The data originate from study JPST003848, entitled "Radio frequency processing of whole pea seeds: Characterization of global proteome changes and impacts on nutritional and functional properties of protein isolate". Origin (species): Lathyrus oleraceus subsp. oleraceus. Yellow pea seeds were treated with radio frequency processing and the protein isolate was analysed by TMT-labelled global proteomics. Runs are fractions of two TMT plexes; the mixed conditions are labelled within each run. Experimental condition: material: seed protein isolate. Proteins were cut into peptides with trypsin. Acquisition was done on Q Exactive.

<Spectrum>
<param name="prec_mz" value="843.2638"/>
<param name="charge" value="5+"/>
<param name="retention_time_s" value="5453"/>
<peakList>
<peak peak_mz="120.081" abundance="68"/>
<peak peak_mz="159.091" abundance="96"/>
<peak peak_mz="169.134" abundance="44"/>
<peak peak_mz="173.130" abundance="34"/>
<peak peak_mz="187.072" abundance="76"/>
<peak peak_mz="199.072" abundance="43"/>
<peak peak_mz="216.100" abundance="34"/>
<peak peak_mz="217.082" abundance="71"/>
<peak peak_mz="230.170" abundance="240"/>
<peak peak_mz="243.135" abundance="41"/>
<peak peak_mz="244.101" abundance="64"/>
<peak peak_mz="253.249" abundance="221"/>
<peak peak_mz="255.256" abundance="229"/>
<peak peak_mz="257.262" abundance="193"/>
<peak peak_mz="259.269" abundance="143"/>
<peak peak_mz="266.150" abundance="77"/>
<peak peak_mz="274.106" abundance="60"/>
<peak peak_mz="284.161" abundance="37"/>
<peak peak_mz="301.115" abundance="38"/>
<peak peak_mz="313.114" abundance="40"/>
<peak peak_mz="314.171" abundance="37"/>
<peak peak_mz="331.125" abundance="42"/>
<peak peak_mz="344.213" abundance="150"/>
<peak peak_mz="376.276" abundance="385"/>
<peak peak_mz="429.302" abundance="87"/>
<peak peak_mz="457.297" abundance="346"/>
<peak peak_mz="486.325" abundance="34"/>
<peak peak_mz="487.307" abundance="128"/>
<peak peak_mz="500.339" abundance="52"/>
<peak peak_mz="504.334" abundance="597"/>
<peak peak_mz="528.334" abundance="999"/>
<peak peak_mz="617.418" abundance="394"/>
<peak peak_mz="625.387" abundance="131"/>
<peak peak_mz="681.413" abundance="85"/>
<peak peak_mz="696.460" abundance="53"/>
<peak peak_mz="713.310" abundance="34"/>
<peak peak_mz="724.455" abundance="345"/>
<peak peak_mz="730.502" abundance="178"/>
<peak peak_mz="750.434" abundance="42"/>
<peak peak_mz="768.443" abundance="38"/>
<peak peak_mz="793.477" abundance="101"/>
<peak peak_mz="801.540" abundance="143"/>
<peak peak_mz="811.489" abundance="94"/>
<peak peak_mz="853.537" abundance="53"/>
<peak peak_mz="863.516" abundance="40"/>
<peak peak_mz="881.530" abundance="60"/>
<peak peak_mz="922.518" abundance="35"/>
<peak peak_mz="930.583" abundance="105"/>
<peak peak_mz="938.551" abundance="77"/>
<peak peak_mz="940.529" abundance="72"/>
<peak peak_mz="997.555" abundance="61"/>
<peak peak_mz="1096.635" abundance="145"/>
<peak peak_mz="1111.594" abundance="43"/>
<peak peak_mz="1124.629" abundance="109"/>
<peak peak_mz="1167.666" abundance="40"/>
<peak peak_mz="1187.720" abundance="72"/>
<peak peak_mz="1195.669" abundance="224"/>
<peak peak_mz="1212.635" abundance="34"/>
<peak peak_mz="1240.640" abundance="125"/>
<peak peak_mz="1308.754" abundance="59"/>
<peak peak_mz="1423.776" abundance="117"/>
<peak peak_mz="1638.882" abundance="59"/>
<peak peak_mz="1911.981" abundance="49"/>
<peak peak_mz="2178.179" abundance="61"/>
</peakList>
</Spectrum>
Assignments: 376.276 -> y1; 504.334 -> y2; 617.418 -> y3; 730.502 -> y4; 801.540 -> y5; 930.583 -> y6; 1187.720 -> y9; 344.213 -> b1; 457.297 -> b2; 528.334 -> b3; 625.387 -> b4; 724.455 -> b5; 811.489 -> b6; 940.529 -> b7; 997.555 -> b8; 1111.594 -> b10; 1240.640 -> b11; 2178.179 -> b18; 486.325 -> y2-H2O; 487.307 -> y2-NH3; 793.477 -> b6-H2O; 922.518 -> b7-H2O; 429.302 -> a2; 500.339 -> a3; 696.460 -> a5; 1212.635 -> a11; 187.072 -> EG internal; 199.072 -> SE-H2O internal; 216.100 -> TN internal; 217.082 -> SE internal; 243.135 -> LE internal; 266.150 -> PVS-H2O internal; 284.161 -> PVS internal; 301.115 -> EGGG internal; 313.114 -> DTN-H2O internal; 314.171 -> LEA internal; 331.125 -> DTN internal; 681.413 -> EPPK[+229.1629] internal; 768.443 -> PPK[+229.1629]ES internal; 881.530 -> PPK[+229.1629]ESL internal; 120.081 -> F immonium; 159.091 -> W immonium; 230.170 -> cleaved tag
Assignment: [+229.1629]-NLAPVSEGGGEPPK[+229.1629]ESLGWAIDTNFGSLEALIQK[+229.1629], probability 99%
PTMs: a TMT 6/10/11-plex tag on the N-terminus, a TMT 6/10/11-plex tag on K14 and a TMT 6/10/11-plex tag on K34
Molecular formula: C181[13C]12H306N43[15N]3O58
Theoretical neutral mass: 4211.2723 Da
Bond coverage: 18 of 33
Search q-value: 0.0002
Residues whose order the peaks leave open: P12-G18, W19-F25, G26-L28